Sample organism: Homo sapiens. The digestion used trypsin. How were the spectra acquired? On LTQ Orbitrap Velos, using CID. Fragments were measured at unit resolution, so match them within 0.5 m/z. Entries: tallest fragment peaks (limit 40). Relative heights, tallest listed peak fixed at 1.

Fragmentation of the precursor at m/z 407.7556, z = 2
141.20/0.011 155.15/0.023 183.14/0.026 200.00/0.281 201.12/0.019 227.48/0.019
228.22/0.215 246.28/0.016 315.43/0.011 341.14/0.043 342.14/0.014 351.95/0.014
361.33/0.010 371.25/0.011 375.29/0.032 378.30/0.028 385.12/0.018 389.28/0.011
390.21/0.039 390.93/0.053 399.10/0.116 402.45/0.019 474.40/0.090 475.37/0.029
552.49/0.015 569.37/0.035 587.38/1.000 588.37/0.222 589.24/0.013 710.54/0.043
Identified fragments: 200.00 a2 | 228.22 b2 | 246.28 y2 | 341.14 b3 | 375.29 y3 | 399.10 precursor-H2O(2+) | 474.40 y4 | 475.37 y4 isotope | 569.37 b5 | 587.38 y5 | 588.37 y5 isotope
Candidate: NIIVEVK
Chance of being right: 95%
Could also be: none
Elemental formula: C37H67N9O11
Monoisotopic mass: 813.4960 Da
Precursor mass error: +0.8 ppm
From protein: Transcriptional repressor CTCF (CTCF, P49711)
Residues: 683-689
Order taken from the database: N1-I2, V6-K7